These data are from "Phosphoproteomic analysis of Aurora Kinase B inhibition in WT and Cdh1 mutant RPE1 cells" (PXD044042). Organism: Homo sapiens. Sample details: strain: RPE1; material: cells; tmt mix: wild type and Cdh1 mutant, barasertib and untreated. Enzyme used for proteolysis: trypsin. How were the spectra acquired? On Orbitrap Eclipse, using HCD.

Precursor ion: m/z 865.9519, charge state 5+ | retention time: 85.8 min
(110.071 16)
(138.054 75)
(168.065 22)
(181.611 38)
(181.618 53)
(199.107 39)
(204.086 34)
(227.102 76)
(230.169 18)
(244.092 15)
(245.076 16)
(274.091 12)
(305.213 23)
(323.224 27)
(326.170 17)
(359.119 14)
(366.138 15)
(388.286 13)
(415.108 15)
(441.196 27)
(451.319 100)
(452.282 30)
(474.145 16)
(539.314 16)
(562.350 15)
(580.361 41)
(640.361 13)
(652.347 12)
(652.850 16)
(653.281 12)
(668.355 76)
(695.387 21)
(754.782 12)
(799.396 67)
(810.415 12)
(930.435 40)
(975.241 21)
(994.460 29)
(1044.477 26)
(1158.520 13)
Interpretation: [TMTpro]-FSEMMNNM[Oxidation]GGDEDVDLPEVDGADDDSQDS[Phospho]DDEK[TMTpro], probability 0.85 or [TMTpro]-FSEMMNNM[Oxidation]GGDEDVDLPEVDGADDDS[Phospho]QDSDDEK[TMTpro], probability 0.05
Precursor mass error: -0.8 ppm | Explained intensity: 63% | Backbone bonds with an ion: 11 of 32 | Species: Homo sapiens | Measured neutral mass: 4324.723 Da | Order not shown by the fragments: M8-S29
Matched peaks (best match): int PE-CO 199.107, int PE 227.102, int QD 244.092, int DE 245.076, cleaved tag 305.213, int DLP 326.170, int GGDE 359.119, int PEVD 441.196, y1 451.319, b1 452.282, b2 539.314, y2-H2O 562.350, y2 580.361, a3 640.361, b3 668.355, y3 695.387, b4 799.396, y4 810.415, b5 930.435, y6-H3PO4 994.460, b6 1044.477, b7 1158.520